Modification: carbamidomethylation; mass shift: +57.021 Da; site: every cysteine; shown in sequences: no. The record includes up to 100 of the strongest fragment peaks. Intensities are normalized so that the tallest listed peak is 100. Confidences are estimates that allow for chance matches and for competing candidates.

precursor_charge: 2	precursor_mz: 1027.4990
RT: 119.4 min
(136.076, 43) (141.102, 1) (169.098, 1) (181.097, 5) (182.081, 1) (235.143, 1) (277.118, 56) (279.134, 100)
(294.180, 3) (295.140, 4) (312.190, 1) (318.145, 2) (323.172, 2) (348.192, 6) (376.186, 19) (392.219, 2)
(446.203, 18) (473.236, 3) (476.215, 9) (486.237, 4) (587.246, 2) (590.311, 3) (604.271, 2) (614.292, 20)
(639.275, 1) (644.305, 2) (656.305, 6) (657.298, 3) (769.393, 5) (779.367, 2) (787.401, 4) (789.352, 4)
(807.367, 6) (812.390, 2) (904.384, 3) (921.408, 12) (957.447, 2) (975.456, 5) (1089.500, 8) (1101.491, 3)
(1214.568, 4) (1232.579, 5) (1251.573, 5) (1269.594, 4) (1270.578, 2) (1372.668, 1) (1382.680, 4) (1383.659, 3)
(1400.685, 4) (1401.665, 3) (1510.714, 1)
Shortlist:
1) (ac)-AYVPAPGYQPTYNPTLPY - strong, 90%
Precursor error: +0.1 ppm | Share of listed intensity explained: 73% | Bonds covered: 8 of 17 | Neutral mass: 2052.983 Da
Fragment matches: 279.134 = y2, 277.118 = b2, 136.076 = imm Y, 614.292 = internal PAPGYQ, 376.186 = b3, 446.203 = internal PGYQ, 476.215 = internal PTYN, 348.192 = a3, 486.237 = internal PAPGY, 590.311 = y5, 294.180 = internal PTL-H2O, 473.236 = b4, 644.305 = internal PGYQPT, 323.172 = internal PAPG, 392.219 = y3, 318.145 = internal PGY, 1510.714 = y13, 312.190 = internal PTL, 169.098 = internal PA, 182.081 = y1, 141.102 = internal PA-CO

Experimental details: The material is from Mus musculus. No protease was used to prepare these peptides. The peptides were measured on Q Exactive.